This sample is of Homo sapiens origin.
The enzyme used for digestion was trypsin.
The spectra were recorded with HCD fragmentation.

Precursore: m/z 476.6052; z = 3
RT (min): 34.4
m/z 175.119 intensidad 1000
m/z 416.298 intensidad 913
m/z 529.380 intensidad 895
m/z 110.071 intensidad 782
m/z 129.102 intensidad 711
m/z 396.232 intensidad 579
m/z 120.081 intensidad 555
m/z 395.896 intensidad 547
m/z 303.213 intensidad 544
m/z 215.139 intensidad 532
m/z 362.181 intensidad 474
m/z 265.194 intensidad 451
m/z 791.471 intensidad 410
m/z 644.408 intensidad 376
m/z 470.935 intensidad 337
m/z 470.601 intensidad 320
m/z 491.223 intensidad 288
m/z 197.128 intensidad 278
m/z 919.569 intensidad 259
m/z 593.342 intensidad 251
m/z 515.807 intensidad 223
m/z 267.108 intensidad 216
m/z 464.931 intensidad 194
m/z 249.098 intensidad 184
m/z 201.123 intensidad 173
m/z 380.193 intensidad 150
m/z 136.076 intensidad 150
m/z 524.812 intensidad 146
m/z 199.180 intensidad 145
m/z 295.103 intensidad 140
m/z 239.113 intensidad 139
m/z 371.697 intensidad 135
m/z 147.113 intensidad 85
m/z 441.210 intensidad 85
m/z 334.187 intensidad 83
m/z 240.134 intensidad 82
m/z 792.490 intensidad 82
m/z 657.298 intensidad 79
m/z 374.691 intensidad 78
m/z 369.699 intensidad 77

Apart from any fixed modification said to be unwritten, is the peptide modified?
No, nothing to report.

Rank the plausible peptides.
ELHEKFDLLKR
Conf.: high

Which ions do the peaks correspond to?
175.119 y1; 303.213 y2; 416.298 y3; 529.380 y4; 265.194 y4++; 644.408 y5; 791.471 y6; 919.569 y7; 524.812 y8++; 593.342 y9++; 395.896 y9+++; 380.193 b3; 515.807 y8-H2O++; 362.181 b3-H2O; 491.223 b4-H2O; 441.210 b7-H2O++; 215.139 a2; 470.601 precursor-H2O+++; 470.935 precursor-NH3+++; 239.113 int. HE-CO; 249.098 int. HE-H2O; 267.108 int. HE; 110.071 imm(H); 120.081 imm(F); 396.232 y9+++ iso1